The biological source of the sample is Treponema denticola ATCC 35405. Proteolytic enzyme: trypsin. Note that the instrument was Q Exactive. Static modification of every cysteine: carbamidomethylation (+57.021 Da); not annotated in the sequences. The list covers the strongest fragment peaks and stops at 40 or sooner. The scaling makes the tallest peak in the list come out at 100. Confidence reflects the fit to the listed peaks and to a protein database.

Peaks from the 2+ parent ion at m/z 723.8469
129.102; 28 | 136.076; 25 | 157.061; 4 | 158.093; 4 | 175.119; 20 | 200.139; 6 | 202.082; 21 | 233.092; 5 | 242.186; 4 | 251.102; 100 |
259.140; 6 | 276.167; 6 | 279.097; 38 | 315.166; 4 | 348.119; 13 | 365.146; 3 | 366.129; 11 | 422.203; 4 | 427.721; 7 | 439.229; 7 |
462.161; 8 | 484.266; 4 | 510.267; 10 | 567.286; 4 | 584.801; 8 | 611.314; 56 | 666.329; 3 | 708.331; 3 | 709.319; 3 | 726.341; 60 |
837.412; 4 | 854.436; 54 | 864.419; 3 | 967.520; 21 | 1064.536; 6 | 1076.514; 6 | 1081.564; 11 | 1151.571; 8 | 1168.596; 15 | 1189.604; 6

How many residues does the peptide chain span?
12 amino acid residues.

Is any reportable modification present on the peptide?
Nope.

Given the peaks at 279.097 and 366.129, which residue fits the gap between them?
Gap: 87.032 | Match: serine (S) | Residue mass: 87.032

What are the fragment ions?
y1+: 175.119
y2+: 276.167
y3+: 439.229
y4+: 510.267
y5+: 611.314
y6+: 726.341
y7+: 854.436
y7++: 427.721
y8+: 967.520
y8++: 484.266
y9+: 1081.564
y10+: 1168.596
y10++: 584.801
y11++: 666.329
b2+: 279.097
b3+: 366.129
y1-NH3+: 158.093
y2-NH3+: 259.140
y3-NH3+: 422.203
y6-H2O+: 708.331
y6-NH3+: 709.319
y7-NH3+: 837.412
y9-NH3+: 1064.536
y10-NH3+: 1151.571
b3-H2O+: 348.119
b4-H2O+: 462.161
a2+: 251.102
internal SN: 202.082
internal LK: 242.186
internal SNL: 315.166
internal YSN: 365.146
Imm-Y: 136.076

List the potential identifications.
DYSNLKDTAYTR
Conf.: confident

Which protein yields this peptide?
Lipoprotein (TDE_0803, Q73PJ6), residues 123 to 134.

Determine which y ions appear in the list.
y1, y2, y3, y4, y5, y6, y7, y8, y9, y10 and y11.

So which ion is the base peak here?
The identity of the m/z 251.102 peak is a2+: the first 2 residues (DY), charge 1+, minus CO.